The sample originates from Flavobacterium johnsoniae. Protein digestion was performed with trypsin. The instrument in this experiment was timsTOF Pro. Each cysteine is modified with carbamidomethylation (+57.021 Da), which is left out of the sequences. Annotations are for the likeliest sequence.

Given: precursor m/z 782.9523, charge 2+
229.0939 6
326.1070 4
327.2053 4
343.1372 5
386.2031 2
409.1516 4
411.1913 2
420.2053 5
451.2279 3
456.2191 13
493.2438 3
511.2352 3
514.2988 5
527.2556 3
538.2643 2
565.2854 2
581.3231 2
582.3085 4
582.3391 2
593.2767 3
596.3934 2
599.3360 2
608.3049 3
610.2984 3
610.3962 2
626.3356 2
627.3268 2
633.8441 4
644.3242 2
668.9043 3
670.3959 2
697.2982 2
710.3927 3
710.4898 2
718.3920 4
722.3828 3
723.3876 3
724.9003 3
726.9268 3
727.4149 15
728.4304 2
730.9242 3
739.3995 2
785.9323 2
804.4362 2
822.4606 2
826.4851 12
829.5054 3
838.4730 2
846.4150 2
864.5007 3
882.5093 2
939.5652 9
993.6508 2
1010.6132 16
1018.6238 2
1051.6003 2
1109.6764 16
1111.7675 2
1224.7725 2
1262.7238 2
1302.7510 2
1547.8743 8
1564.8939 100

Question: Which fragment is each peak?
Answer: y5+ at 514.2988 | y6+ +R at 670.3959 | y7+ +G at 727.4149 | y8+ +V at 826.4851 | y9+ +I at 939.5652 | y10+ +A at 1010.6132 | y11+ +V at 1109.6764 | y13++ +NI at 668.9043 | b2+ +NN at 229.0939 | b3+ +N at 343.1372 | b4+ +I at 456.2191 | b6+ +VA at 626.3356 | b7+ +I at 739.3995 | b8+ +V at 838.4730 | b10+ +GR at 1051.6003 | y7-NH3+ at 710.3927 | b3-NH3+ at 326.1070 | b5-NH3+ at 538.2643 | b6-H2O+ at 608.3049 | b7-NH3+ at 722.3828 | prec+ at 1564.8939

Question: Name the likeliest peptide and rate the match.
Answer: NNNIVAIVGRPNVGK (prob. 0.99)

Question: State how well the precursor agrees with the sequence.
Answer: The calculated m/z is 782.9495, so the error is +3.5 ppm.

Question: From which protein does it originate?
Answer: GTPase Der (der, A5FIR0), residues 2 to 16.

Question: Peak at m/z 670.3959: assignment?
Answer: Peak at m/z 670.3959, assigned y6+: the last 6 residues (RPNVGK), charge 1+.

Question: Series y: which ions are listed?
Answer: y5, y6, y7, y8, y9, y10, y11 and y13.